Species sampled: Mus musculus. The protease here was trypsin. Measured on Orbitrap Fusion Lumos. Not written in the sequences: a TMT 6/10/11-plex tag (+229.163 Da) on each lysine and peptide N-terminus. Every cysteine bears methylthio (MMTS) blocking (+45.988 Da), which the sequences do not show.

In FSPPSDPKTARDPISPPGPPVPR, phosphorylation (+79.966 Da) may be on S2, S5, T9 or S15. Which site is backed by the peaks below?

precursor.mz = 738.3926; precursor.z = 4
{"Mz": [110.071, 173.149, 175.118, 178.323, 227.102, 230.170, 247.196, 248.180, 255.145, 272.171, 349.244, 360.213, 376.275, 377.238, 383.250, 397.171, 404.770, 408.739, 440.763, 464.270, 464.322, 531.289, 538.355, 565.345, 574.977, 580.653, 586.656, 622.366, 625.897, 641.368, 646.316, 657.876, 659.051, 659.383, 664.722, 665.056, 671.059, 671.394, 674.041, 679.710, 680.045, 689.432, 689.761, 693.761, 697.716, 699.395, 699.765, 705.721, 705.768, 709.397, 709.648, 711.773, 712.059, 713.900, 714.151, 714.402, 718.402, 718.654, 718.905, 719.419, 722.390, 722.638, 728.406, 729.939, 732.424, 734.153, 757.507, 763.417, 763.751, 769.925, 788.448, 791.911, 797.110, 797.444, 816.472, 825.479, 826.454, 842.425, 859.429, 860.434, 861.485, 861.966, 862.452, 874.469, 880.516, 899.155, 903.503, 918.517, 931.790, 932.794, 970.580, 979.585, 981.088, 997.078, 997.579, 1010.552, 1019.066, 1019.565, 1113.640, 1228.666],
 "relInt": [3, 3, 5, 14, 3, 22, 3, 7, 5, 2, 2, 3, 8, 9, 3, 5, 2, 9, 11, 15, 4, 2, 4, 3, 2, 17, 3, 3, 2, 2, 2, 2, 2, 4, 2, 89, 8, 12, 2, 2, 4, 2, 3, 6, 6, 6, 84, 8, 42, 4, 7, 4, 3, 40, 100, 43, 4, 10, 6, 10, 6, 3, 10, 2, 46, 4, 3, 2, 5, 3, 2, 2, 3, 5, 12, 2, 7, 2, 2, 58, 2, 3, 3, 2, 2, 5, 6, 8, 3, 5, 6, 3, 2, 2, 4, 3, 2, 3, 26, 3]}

The peptide is FSPPSDPKT(+79.97)ARDPISPPGPPVPR, with the modification on T9. T9 accounts for b8^2 at 657.876, y17^3 at 697.716 and b6 at 860.434, which S5 cannot do. The observation of y14^2 at 728.406, y9 at 903.503 and y11 at 1113.640 is consistent with T9 and inconsistent with S15. T9 accounts for b2 at 464.270, y17^3 at 697.716 and b6 at 860.434, which S2 cannot do.

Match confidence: very strong, 99%
Fragment assignments: {"y1": 175.118, "whole tag": 230.170, "y2-17": 255.145, "y2": 272.171, "a1": 349.244, "y7^2": 360.213, "b1": 377.238, "internal PPSD": 397.171, "y8^2": 408.739, "b2": 464.270, "y5": 565.345, "y6": 622.366, "b8^2": 657.876, "y17^3": 697.716, "b9-98^2": 699.395, "p-98^4": 713.900, "p-98^4 iso1": 714.151, "p-98^4 iso2": 714.402, "y7": 719.419, "y14^2": 728.406, "y15-98^2": 769.925, "y8": 816.472, "b6-18": 842.425, "b6": 860.434, "y9": 903.503, "y17-98^2": 997.078, "y17-98^2 iso1": 997.579, "b15-98^2": 1019.066, "b15-98^2 iso1": 1019.565, "y11": 1113.640, "y12": 1228.666}